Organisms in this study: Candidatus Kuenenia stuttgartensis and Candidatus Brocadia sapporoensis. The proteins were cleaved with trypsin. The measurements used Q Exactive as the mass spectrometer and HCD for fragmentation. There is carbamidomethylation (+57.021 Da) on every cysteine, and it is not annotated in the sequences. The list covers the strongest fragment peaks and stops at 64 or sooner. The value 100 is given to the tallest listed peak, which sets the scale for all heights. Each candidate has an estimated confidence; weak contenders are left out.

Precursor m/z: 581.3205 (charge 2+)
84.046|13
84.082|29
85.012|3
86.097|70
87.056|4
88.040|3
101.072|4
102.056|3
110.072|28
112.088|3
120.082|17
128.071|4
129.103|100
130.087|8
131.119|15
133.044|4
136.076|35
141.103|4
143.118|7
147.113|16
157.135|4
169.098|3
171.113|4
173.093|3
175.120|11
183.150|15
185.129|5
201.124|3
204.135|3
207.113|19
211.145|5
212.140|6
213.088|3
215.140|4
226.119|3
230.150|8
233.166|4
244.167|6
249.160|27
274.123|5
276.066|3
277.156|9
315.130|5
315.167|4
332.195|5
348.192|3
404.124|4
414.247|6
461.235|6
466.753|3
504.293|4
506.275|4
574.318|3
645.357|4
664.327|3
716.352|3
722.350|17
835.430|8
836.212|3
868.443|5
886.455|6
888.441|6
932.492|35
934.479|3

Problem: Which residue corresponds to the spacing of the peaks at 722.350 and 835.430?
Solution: The interval measures 113.080 and matches leucine or isoleucine (L/I), residue mass 113.084.

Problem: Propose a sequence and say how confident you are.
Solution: TKPLSEVMTR [secure, 99%]

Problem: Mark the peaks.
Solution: 175.120 (y1); 506.275 (y4); 722.350 (y6); 835.430 (y7); 932.492 (y8); 466.753 (y8 2+); 230.150 (b2); 886.455 (b8); 212.140 (b2-H2O); 868.443 (b8-H2O); 84.046 (immonium E-H2O); 84.082 (immonium K-NH3); 86.097 (immonium L/I); 102.056 (immonium E); 112.088 (immonium R-NH3)

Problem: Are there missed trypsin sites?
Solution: No.

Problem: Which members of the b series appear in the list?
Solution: b2 and b8.

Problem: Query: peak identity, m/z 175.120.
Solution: mz=175.120; ion=y1; description=the last residue (R), charge 1+

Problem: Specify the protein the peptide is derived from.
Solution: Inosine-5'-monophosphate dehydrogenase (guaB, Q1PUU5, Kuenenia stuttgartiensis), residues 165 to 174.